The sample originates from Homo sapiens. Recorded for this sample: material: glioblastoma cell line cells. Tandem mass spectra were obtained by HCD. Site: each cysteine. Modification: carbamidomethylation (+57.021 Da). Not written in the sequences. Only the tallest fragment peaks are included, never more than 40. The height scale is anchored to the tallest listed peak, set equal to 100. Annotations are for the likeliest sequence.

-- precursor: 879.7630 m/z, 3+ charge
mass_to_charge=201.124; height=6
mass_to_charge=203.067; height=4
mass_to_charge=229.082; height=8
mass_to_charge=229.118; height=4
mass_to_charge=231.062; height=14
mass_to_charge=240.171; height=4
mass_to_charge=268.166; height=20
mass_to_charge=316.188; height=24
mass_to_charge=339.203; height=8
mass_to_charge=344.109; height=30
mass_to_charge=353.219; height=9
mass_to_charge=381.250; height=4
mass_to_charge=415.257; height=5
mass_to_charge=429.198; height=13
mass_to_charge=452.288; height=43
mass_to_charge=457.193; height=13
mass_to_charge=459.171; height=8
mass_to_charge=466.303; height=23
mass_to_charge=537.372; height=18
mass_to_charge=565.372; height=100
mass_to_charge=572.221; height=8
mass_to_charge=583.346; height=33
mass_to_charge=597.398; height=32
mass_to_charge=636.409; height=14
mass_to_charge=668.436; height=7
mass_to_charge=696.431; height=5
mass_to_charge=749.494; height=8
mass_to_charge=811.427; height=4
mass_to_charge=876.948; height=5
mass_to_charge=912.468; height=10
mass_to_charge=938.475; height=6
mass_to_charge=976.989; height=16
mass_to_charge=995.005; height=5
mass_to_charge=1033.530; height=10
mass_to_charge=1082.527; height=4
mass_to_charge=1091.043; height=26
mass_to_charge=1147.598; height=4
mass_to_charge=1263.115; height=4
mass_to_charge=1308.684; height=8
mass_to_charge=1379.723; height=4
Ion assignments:
| m/z | ion |
|---|---|
| 344.11 | b3 |
| 1091.04 | y19^2 |
| 976.99 | y17^2 |
| 429.20 | a4 |
| 457.19 | b4 |
| 912.47 | y16^2 |
| 1033.53 | y18^2 |
| 1308.68 | y11 |
| 459.17 | DDID internal |
| 229.08 | b2 |
| 572.22 | b5 |
| 876.95 | y15^2 |
| 1379.72 | y12 |
| 1082.53 | y19-17^2 |
| 811.43 | y14^2 |
Best match: (+42.01)-ADDIDIEAMLEAPYKKDENKLSS (fairly confident, 90%)
Formula: C113H181N27O43S
Monoisotopic mass: 2636.2527 Da
Share of listed intensity explained: 29%
Bond coverage: 10 of 22
Protein: RNA-binding protein 39 (RBM39, Q14498)
Location: 2-24
Organism: Homo sapiens